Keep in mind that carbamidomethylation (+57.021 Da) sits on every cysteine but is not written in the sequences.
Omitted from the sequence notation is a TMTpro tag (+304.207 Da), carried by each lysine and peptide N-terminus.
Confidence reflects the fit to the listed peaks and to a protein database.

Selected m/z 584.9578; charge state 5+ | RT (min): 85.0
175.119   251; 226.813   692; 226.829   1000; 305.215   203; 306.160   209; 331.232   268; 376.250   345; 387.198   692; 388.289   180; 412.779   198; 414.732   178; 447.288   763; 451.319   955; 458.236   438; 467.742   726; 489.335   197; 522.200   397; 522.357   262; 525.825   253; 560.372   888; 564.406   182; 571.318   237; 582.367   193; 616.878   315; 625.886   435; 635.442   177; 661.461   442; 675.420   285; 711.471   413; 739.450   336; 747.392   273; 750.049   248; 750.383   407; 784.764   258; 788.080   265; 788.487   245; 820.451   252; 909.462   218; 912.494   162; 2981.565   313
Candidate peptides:
#1 SKPELSVQLEQLGELPIK, probability 0.99
Monoisotopic mass: 2919.7466 Da; Precursor error: +2.0 ppm; Share of listed intensity explained: 28%; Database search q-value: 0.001; Taxon: Bdellovibrio bacteriovorus; Neutral mass: 2919.753 Da; Residues the ladder does not order: S1-K2, P3-E4, L9-L15
Annotated peaks:
175.119   251 [?]; 226.813   692 [?]; 226.829   1000 [?]; 305.215   203 [intact tag]; 306.160   209 [?]; 331.232   268 [y3 2+]; 376.250   345 [?]; 387.198   692 [?]; 388.289   180 [?]; 412.779   198 [b2 2+]; 414.732   178 [?]; 447.288   763 [?]; 451.319   955 [y1]; 458.236   438 [?]; 467.742   726 [?]; 489.335   197 [?]; 522.200   397 [?]; 522.357   262 [?]; 525.825   253 [b4 2+]; 560.372   888 [?]; 564.406   182 [y2]; 571.318   237 [?]; 582.367   193 [b5 2+]; 616.878   315 [b6-H2O 2+]; 625.886   435 [b6 2+]; 635.442   177 [?]; 661.461   442 [y3]; 675.420   285 [b7 2+]; 711.471   413 [?]; 739.450   336 [b8 2+]; 747.392   273 [?]; 750.049   248 [?]; 750.383   407 [?]; 784.764   258 [?]; 788.080   265 [?]; 788.487   245 [?]; 820.451   252 [?]; 909.462   218 [?]; 912.494   162 [?]; 2981.565   313 [?]

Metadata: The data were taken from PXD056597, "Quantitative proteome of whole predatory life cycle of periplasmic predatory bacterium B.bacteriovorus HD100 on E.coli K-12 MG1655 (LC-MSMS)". The sample derives from Bdellovibrio bacteriovorus HD100. The study measures the proteome of the predatory bacterium Bdellovibrio bacteriovorus HD100 across its whole predatory life cycle on Escherichia coli K-12 MG1655 prey, sampling from 15 min to 7 h after mixing, plus attack-phase predator and prey-only controls. Each biological replicate (five in total) was TMTpro 18-plex labelled with a pooled reference, then fractionated at high pH before LC-MS/MS. Conditions of this sample: strain: HD100 and K-12 MG1655; material: cell pellet; genotype: wild type; medium: Ca/HEPES buffer. Digestion enzyme: trypsin. Recorded on Orbitrap Fusion Lumos.